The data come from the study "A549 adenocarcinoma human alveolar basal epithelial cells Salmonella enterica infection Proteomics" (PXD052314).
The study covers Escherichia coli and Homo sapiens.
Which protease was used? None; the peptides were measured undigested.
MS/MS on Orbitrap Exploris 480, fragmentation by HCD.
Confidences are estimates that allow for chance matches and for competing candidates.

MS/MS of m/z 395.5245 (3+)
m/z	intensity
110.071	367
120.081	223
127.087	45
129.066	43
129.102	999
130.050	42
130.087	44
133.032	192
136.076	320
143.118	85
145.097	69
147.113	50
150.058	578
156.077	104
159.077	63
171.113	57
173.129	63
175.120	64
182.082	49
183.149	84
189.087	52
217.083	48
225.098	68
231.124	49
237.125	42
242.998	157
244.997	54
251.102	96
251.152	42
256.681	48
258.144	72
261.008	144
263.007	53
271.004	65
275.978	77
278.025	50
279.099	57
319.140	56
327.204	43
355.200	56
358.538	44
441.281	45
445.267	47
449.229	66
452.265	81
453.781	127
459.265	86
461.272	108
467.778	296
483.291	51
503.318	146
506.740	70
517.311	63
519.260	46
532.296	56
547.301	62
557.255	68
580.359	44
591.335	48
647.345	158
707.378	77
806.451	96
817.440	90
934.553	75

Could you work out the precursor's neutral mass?
Computed: 1183.552 Da. Method: (m/z − 1.00728) × 3.

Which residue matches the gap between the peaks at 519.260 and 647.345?
Peak-to-peak difference 128.085; matches lysine (K), residue mass 128.095.

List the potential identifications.
ATDSYKVTHY [almost certain]

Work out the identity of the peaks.
imm H 110.071 | imm Y 136.076 | a2+ 145.097 | y1+ 182.082 | y2+ 319.140 | y7++ 449.229 | y8++ 506.740 | y4+ 519.260 | y9++ 557.255 | y5+ 647.345

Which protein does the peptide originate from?
Nicotinamide phosphoribosyltransferase (NAMPT, P43490, Homo sapiens), residues 14 to 23.